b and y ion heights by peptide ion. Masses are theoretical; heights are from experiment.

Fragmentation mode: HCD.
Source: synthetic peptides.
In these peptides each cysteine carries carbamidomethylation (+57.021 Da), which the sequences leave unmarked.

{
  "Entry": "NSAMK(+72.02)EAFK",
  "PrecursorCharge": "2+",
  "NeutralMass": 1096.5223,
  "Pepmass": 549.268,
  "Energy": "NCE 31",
  "mz": [147.113,202.082,273.119,294.181,365.218,367.163,413.212,448.731,494.261,694.377,825.417,896.455,983.487],
  "intensity": [81,65,33,24,32,16,15,1,45,65,100,94,10],
  "assignment": ["y1","b2","b3","y2","y3","b6++","y6++","y7++","y4","y5","y6","y7","y8"]
}

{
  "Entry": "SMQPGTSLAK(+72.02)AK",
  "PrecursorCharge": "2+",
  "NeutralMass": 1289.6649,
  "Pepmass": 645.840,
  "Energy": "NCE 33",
  "mz": [147.113,218.150,219.080,345.213,347.138,418.266,472.774,489.303,602.387,689.419,790.467,847.488,944.541,1072.600],
  "intensity": [7,5,17,1,9,10,12,10,7,11,5,11,100,1],
  "assignment": ["y1","y2","b2","y6++","b3","y3","y9++","y4","y5","y6","y7","y8","y9","y10"]
}

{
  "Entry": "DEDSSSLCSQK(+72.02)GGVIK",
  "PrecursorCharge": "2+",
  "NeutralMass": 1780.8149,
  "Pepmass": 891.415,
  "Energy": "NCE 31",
  "mz": [147.113,245.077,260.197,359.265,360.104,416.287,447.136,473.308,534.168,673.424,734.284,761.820,801.483,888.515,1335.694,1366.543],
  "intensity": [52,100,37,10,73,23,36,92,9,33,6,2,16,81,9,5],
  "assignment": ["y1","b2","y2","y3","b3","y4","b4","y5","b5","y6","b7","b14++","y7","y8","y12","b12"]
}

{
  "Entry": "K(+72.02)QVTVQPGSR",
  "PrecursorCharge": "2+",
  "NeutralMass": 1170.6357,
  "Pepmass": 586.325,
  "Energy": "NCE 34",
  "mz": [175.119,262.151,319.172,329.182,416.225,428.250,529.298,544.284,628.366,643.352,744.400,843.468,971.527],
  "intensity": [17,1,2,50,41,18,3,17,1,17,63,100,19],
  "assignment": ["y1","y2","y3","b2","y4","b3","b4","y5","b5","y6","y7","y8","y9"]
}

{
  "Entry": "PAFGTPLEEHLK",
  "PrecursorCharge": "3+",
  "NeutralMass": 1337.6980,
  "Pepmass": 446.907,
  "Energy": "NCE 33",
  "mz": [147.113,169.097,260.197,316.166,328.174,373.187,397.256,433.243,474.235,526.298,655.341,768.425,865.478,1023.547],
  "intensity": [30,66,24,26,3,30,44,30,100,42,97,58,62,10],
  "assignment": ["y1","b2","y2","b3","y5++","b4","y3","y7++","b5","y4","y5","y6","y7","y9"]
}

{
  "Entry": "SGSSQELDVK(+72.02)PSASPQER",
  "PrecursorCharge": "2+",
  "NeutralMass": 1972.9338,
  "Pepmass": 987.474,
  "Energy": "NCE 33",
  "mz": [175.119,447.183,529.273,576.226,616.305,687.342,689.310,774.374,804.337,871.427,1071.543,1170.611,1285.638,1398.722,1527.765],
  "intensity": [11,5,9,5,11,6,5,6,7,100,47,12,27,12,8],
  "assignment": ["y1","b5","y4","b6","y5","y6","b7","y7","b8","y8","y9","y10","y11","y12","y13"]
}

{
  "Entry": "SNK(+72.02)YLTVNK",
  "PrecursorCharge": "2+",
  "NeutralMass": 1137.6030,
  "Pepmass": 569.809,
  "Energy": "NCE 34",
  "mz": [147.113,202.082,261.156,360.224,402.198,461.272,574.356,737.419,937.535],
  "intensity": [100,23,92,36,87,75,70,91,33],
  "assignment": ["y1","b2","y2","y3","b3","y4","y5","y6","y7"]
}

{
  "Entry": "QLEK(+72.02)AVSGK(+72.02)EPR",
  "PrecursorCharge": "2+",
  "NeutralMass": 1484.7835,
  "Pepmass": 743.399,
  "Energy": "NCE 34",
  "mz": [175.119,242.150,272.172,371.193,401.214,571.309,601.330,622.828,642.346,658.352,745.384,844.452,915.489,1115.605,1244.648,1357.732],
  "intensity": [12,17,57,24,8,4,4,7,5,29,100,80,95,45,72,3],
  "assignment": ["y1","b2","y2","b3","y3","b4","y4","y10++","b5","y5","y6","y7","y8","y9","y10","y11"]
}